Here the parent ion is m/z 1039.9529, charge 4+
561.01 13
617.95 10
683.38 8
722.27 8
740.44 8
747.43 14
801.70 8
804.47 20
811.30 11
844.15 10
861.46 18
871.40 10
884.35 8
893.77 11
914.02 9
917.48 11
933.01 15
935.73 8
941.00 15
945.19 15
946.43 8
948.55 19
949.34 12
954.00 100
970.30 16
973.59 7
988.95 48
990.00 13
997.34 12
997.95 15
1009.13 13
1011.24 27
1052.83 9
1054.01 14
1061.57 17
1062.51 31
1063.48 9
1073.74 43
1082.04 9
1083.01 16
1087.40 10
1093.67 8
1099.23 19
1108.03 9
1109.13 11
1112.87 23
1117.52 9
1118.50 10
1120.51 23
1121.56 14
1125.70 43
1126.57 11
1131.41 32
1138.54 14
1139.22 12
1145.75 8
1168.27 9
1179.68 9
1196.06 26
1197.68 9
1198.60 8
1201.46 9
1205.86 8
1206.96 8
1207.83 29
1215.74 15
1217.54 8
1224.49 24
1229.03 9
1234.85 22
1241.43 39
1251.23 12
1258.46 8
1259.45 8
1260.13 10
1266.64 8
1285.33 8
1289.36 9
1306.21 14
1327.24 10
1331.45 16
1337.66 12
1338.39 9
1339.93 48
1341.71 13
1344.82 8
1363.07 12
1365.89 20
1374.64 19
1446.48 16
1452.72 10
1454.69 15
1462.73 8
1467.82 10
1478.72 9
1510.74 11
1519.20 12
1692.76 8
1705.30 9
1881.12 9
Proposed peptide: QLYDHM[Oxidation]IDDSMIC[Carbamidomethyl]AGNLQKPGQDTC[Carbamidomethyl]QGDSGGPLTC[Carbamidomethyl]EK via the M+1 peak - very likely
Modified residues: oxidation on M6, carbamidomethylation on C13, carbamidomethylation on C25 and carbamidomethylation on C35
Chemical formula: C168H267N49O64S5
Calculated mass: 4154.7748 Da
Backbone bonds with an ion: 16 of 36
Organism: Homo sapiens
Measured neutral mass: 4155.782 Da (M+1 peak)
Fragment annotation: y_11^2 (561.01), b_10^2 (617.95), b_11^2 (683.38), y_6 (747.43), y_7 or b_6 (804.47), y_8 (861.46), b_15^2 (884.35), b_7 (917.48), b_16^2 (941.00), y_9 (948.55), y_18^2 (954.00), b_18^2 (1061.57), y_20^2 (1082.04), y_31^3 or b_30^3 (1118.50), y_11 (1120.51), y_11 M+1 (1121.56), b_19^2 (1125.70), y_21^2 (1138.54), b_10-NH3 (1217.54), b_22^2 (1266.64), y_25^2 (1339.93), b_24-H2O^2 (1365.89), b_24^2 (1374.64), b_25^2 (1454.69), b_12 (1478.72), b_14-NH3 (1692.76), b_31^2 (1705.30)

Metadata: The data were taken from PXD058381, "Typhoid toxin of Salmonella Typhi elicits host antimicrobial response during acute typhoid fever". The material is from Homo sapiens. Sample conditions: material: blood plasma, immunodepleted of 14 abundant proteins. For digestion, trypsin was used. Instrument and fragmentation method: LTQ Orbitrap Elite, CID. MS2 resolution: low (0.5 m/z tolerance).